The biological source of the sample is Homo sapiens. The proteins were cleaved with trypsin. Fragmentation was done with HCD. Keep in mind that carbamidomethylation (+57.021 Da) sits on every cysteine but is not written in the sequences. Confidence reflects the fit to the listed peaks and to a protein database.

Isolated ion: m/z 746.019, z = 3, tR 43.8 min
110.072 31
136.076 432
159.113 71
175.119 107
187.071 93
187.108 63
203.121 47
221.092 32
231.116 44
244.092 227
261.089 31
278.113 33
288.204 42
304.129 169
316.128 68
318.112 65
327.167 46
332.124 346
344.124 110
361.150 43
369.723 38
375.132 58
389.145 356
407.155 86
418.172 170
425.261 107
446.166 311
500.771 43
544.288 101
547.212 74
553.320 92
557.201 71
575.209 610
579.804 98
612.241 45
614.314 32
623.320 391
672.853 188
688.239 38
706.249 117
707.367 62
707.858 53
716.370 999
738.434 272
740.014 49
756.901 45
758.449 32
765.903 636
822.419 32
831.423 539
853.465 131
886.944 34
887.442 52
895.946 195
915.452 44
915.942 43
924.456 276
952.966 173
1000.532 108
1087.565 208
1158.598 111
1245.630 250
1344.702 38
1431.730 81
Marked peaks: 175.12 y1, 288.20 y2, 425.26 y3, 553.32 y4, 738.43 y6, 369.72 y6^2, 853.47 y7, 1000.53 y8, 500.77 y8^2, 1087.57 y9, 544.29 y9^2, 1158.60 y10, 579.80 y10^2, 1245.63 y11, 623.32 y11^2, 1344.70 y12, 672.85 y12^2, 1431.73 y13, 716.37 y13^2, 765.90 y14^2, 831.42 y15^2, 895.95 y16^2, 924.46 y17^2, 952.97 y18^2, 332.12 b3, 389.15 b4, 446.17 b5, 575.21 b6, 706.25 b7, 614.31 y11-18^2, 707.37 y13-18^2, 707.86 y13-17^2, 756.90 y14-18^2, 822.42 y15-18^2, 886.94 y16-18^2, 915.45 y17-18^2, 915.94 y17-17^2, 557.20 b6-18, 688.24 b7-18, 304.13 a3, 361.15 a4, 418.17 a5, 547.21 a6, 740.01 precursor-18^3, 159.11 int. VS-28, 187.07 int. GE, 187.11 int. VS, 203.12 int. MV-28, 221.09 int. GY, 231.12 int. MV, 244.09 int. GGE, 261.09 int. EM, 278.11 int. GYG, 318.11 int. GEM, 375.13 int. GGEM, 407.16 int. YGGE, 110.07 imm. H, 136.08 imm. Y, 887.44 y16-18^2 13C
Suggested sequence: (pyro)-QGYGGEMVSVSASFDGKQHLR (confidence 99%)
Elemental formula: C96H146N28O32S; Calculated mass: 2235.0379 Da; Matched intensity: 97%; Bond coverage: 17 of 20; Protein match: Sex comb on midleg-like protein 4 (SCML4, Q8N228); Protein's organism: Homo sapiens; Observed mass: 2235.035 Da; Residues the ladder does not order: Q1-Y3, G16-K17